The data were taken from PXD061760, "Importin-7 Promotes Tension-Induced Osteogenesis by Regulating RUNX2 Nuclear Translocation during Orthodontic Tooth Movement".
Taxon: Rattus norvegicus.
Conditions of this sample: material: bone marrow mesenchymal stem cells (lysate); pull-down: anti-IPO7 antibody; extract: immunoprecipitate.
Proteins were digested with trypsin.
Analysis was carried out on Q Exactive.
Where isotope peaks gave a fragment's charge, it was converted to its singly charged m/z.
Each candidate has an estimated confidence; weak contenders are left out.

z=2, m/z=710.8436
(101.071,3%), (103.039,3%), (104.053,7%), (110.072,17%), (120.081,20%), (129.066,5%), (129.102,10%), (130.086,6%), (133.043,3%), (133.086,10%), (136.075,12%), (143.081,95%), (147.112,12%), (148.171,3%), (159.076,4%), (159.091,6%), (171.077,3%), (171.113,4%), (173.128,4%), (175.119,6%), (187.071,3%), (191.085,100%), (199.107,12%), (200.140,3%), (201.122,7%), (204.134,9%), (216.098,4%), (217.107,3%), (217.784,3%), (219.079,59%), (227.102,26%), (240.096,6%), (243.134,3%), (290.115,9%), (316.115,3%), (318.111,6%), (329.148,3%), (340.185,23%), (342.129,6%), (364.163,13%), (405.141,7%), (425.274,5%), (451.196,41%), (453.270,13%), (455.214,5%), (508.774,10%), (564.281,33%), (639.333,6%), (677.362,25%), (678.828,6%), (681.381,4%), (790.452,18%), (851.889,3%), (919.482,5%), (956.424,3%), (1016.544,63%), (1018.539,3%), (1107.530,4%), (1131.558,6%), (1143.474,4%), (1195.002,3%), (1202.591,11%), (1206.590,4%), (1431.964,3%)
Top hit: SMADPELLLSC(+57.02)GK [99%]
Modified residues: carbamidomethylation on C11
Theoretical neutral mass: 1419.6738 Da
Intensity explained: 69%
Order taken from the database: S1-M2
Fragment annotation: 104.05 is imm(M); 129.10 is y1-H2O; 130.09 is y1-NH3; 133.04 is imm(C(cam)); 147.11 is y1; 159.08 is int. AD-CO; 173.13 is int. LS-CO; 187.07 is int. AD; 191.09 is a2; 199.11 is int. PE-CO; 201.12 is int. LS; 204.13 is y2; 219.08 is b2; 227.10 is int. PE; 243.13 is int. EL; 290.12 is b3; 318.11 is int. MAD; 340.19 is int. PEL; 342.13 is int. DPE; 364.16 is y3; 405.14 is b4; 451.20 is y4; 453.27 is int. PELL; 455.21 is int. DPEL; 508.77 is y9 2+; 564.28 is y5; 677.36 is y6; 790.45 is y7; 919.48 is y8; 1016.54 is y9; 1131.56 is y10; 1202.59 is y11